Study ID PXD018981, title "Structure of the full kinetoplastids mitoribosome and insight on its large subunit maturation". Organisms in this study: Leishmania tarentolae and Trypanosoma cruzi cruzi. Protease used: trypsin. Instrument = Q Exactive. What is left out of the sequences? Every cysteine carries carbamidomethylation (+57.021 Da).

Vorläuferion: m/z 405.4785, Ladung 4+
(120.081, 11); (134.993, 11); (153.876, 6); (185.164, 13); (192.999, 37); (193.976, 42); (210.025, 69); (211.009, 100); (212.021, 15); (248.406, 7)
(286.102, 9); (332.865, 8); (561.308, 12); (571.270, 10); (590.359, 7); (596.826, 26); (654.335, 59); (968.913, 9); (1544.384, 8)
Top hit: VLVDAAERFSEKVR, low
Measured neutral mass: 1617.885 Da
Fragment annotation: 654.34 [y11 2+] | 596.83 [y10 2+] | 185.16 [a2] | 561.31 [y9 2+] | 120.08 [F immonium]